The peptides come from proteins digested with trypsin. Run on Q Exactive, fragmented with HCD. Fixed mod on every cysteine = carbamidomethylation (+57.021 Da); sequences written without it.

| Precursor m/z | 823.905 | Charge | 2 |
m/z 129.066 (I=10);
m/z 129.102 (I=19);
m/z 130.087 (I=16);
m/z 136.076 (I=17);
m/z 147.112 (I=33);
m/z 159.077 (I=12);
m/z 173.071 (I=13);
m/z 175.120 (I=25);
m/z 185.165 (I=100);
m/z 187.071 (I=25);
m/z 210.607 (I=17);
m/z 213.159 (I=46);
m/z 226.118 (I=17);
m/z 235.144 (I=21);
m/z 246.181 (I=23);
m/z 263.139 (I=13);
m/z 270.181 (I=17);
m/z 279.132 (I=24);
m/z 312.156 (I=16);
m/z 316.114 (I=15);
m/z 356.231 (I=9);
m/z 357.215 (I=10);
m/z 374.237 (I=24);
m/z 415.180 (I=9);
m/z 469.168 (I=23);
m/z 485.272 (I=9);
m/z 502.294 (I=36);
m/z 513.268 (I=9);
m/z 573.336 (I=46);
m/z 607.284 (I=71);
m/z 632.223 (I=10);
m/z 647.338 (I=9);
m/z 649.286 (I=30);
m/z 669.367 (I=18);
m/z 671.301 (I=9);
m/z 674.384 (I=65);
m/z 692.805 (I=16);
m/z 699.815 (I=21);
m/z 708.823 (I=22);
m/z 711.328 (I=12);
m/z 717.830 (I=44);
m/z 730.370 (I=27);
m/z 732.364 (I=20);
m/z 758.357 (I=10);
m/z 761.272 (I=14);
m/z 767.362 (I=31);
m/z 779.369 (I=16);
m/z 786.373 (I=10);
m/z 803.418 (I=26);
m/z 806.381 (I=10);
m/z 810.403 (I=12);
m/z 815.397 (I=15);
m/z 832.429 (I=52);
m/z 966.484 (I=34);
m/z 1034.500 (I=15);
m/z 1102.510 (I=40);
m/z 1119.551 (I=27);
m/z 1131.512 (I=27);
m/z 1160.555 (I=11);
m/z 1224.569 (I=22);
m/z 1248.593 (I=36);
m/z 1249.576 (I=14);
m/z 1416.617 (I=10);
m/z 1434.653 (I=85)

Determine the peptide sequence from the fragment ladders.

The precursor's neutral mass is 1645.795 Da, given m/z 823.905 and charge 2+.

y ladder as read from the C-terminus, with water plus a proton (19.018) as the base:
y1 147.112: +128.094 = K
y2 246.181: +99.069 = V
y3 374.237: +128.056 = Q
y4 502.294: +128.057 = Q
y5 573.336: +71.042 = A
y6 674.384: +101.048 = T
y7 803.418: +129.034 = E
y8 966.484: +163.066 = Y
y9 1119.551: +153.067 = H(+15.99)
y10 1248.593: +129.042 = E
y? 1434.653: +186.060 = a gap that may be W, or A + D, or E + G (this step gives no order)
Spacing between the final y ion and MH+: 212.15 = a gap that may be L/I + V (this step gives no order)

The b-ion series, read from the N-terminus, with a start of 1.007 (one proton):
b2 213.159: +212.152 = a gap that may be L/I + V (this step gives no order)
b3 270.181: +57.022 = G

From b 270.181, y 1248.593 and the neutral mass: 129.04 = E

Partial sequence: <212.152>GEEH(ox)YETAQQVK.

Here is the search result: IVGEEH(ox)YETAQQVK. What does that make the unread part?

The gap of 212.152 is IV, calculated 212.152.
Its calculated mass is 1645.795 Da, and the precursor gives 1645.795.

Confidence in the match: strong
Labelled peaks: y1-H2O+ = 129.102; y1-NH3+ = 130.087; Imm-Y = 136.076; y1+ = 147.112; internal GE-CO = 159.077; a2+ = 185.165; internal GE = 187.071; b2+ = 213.159; y2+ = 246.181; b3+ = 270.181; internal GEE = 316.114; y3-H2O+ = 356.231; y3-NH3+ = 357.215; y3+ = 374.237; internal VGEE = 415.180; internal GEEH(ox) = 469.168; y4-NH3+ = 485.272; y4+ = 502.294; y5+ = 573.336; y6+ = 674.384; b12-NH3++ = 692.805; y12-H2O++ = 708.823; y12++ = 717.830; y13-H2O++ = 758.357; y13++ = 767.362; y7+ = 803.418; prec-NH3++ = 815.397; y8+ = 966.484; y9-NH3+ = 1102.510; y9+ = 1119.551; y10+ = 1248.593; y12-H2O+ = 1416.617; y12+ = 1434.653